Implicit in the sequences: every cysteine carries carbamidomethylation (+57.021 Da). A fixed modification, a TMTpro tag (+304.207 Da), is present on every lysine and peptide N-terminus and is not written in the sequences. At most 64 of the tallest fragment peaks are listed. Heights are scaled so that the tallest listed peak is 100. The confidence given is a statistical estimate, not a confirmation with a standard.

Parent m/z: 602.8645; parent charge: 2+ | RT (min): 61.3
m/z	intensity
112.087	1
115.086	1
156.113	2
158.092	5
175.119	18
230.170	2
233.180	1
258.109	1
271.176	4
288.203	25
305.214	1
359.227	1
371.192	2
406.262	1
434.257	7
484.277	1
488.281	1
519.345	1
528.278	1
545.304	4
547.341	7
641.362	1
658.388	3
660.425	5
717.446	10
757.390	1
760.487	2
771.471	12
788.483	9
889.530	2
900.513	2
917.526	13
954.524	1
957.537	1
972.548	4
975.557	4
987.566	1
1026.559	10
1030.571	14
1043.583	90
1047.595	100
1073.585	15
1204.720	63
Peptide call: ELLGAELR
Certainty: confident, 99%
Could also be: none close
Cleavages seen: 7 of 7
Protein match: Arf-GAP with GTPase, ANK repeat and PH domain-containing protein 2 (Agap2, Q8CGU4)
Order not fixed by the main ion series: none
Assignments:
112.087	R-NH3 immonium
158.092	y1-NH3
175.119	y1
258.109	int(GAE)
271.176	y2-NH3
288.203	y2
305.214	cleaved tag
371.192	int(LGAE)
406.262	a1
434.257	b1
488.281	y4
519.345	a2
528.278	y5-NH3
545.304	y5
547.341	b2
641.362	y6-NH3
658.388	y6
660.425	b3
717.446	b4
760.487	a5
771.471	y7
788.483	b5
889.530	a6
917.526	b6
1204.720	prec

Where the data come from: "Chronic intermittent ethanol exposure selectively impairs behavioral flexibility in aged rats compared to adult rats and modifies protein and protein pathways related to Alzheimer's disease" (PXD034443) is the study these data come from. The biological material was derived from Rattus norvegicus. Experimental condition: material: hippocampus; time: aged (70 weeks old at start); tmt mix: ethanol gavage and water gavage rats; fraction: 23. Enzymatic digestion was performed using trypsin. The instrument in this experiment was Q Exactive HF.